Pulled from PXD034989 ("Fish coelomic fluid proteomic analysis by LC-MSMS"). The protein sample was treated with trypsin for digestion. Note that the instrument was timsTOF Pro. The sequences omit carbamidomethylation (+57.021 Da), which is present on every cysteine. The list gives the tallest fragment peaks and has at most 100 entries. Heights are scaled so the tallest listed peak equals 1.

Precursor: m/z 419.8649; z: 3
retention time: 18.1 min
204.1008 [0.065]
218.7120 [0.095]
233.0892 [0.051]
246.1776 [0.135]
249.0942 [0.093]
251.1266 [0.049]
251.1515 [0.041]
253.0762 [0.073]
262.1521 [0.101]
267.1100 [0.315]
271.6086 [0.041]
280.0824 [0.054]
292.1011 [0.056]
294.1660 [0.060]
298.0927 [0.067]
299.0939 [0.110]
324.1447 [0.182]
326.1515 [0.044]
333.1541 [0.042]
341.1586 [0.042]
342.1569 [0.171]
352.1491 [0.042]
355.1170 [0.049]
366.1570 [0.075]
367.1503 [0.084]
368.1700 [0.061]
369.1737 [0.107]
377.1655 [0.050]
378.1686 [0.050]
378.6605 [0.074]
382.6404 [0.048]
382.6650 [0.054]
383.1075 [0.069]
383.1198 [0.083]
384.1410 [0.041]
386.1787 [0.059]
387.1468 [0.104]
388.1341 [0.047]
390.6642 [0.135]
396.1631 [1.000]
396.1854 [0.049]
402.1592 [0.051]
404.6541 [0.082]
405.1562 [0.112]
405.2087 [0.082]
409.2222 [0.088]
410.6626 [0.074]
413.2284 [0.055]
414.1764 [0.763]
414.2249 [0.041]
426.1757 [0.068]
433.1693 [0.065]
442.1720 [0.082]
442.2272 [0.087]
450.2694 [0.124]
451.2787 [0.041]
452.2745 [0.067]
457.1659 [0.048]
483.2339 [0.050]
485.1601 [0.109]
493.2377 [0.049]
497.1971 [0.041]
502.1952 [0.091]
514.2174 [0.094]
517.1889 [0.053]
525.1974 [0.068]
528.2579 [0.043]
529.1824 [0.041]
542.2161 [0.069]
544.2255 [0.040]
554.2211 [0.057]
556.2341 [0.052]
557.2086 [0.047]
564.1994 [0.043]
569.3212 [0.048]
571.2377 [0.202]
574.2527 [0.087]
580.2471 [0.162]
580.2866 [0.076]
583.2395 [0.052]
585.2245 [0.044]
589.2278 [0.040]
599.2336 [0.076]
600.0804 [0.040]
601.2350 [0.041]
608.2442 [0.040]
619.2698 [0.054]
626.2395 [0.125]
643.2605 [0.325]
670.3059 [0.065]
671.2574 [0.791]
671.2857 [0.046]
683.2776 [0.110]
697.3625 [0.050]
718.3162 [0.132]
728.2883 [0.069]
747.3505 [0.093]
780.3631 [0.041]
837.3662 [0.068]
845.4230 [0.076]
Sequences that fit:
- HEFPCHGFVK [firm, 99%]
Modified residues: only the fixed ones
Theoretical neutral mass: 1256.5761 Da
Error: -2.5 ppm
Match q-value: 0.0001
Order not fixed by the main ion series: H1-E2
Fragment matches:
* 246.1776 = y2
* 249.0942 = b2-H2O
* 267.1100 = b2
* 294.1660 = y5^2
* 355.1170 = int(CHG)
* 386.1787 = a3
* 396.1631 = b3-H2O
* 404.6541 = b6^2
* 405.1562 = int(FPC)
* 414.1764 = b3
* 433.1693 = b7^2
* 450.2694 = y4
* 542.2161 = int(FPCH)
* 556.2341 = b9^2
* 599.2336 = int(PCHGF)
* 643.2605 = a5
* 671.2574 = b5
* 747.3505 = y6